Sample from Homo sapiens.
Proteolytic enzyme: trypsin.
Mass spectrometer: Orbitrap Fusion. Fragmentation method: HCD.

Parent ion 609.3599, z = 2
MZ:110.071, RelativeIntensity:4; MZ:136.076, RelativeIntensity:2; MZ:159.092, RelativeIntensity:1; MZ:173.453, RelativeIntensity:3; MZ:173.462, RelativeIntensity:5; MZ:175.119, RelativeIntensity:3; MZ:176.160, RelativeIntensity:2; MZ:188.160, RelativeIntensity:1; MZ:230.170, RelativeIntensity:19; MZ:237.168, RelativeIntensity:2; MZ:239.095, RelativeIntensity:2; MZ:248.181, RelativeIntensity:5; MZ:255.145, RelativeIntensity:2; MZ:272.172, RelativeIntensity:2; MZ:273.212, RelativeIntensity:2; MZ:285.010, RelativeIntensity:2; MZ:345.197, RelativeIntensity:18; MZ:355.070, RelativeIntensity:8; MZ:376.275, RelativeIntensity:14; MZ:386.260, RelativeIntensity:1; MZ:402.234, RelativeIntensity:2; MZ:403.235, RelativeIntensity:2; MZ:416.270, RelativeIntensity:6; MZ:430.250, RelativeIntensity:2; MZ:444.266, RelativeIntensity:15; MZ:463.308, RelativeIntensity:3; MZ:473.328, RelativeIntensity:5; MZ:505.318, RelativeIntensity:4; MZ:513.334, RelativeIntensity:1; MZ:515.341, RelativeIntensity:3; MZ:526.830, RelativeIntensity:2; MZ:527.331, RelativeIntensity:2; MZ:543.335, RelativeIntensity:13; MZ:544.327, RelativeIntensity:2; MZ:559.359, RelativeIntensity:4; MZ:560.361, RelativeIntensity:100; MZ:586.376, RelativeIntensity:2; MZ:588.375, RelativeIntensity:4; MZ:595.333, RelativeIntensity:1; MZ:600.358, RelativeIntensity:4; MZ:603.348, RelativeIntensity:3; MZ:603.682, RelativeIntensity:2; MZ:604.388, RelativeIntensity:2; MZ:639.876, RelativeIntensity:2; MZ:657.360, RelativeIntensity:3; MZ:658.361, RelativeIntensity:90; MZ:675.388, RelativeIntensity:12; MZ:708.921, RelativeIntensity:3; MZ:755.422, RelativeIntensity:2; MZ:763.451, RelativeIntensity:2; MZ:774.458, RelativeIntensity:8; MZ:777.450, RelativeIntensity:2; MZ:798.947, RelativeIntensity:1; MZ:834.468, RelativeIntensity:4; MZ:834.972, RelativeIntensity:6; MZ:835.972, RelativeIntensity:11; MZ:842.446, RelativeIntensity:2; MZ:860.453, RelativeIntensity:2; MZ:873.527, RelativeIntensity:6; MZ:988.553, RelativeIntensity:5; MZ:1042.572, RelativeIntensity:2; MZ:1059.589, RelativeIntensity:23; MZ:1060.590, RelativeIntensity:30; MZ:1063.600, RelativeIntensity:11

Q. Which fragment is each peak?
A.
- y1, 376.275
- y2, 463.308
- y3, 560.361
- y4, 675.388
- y5, 774.458
- y6, 873.527
- b1, 345.197
- b2, 444.266
- b3, 543.335
- b4, 658.361
- b6, 842.446
- a2, 416.270
- a3, 515.341
- precursor-H2O 2+, 600.358
- intact tag, 230.170

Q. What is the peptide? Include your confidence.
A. [+229.1629]-DVVDPSK[+229.1629]
Estimated probability: 99%
Not ruled out: none

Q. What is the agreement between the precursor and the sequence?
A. The error is -1.4 ppm, given a calculated m/z of 609.3607.

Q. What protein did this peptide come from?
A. Filamin-B (FLNB, O75369), residues 1417 to 1423.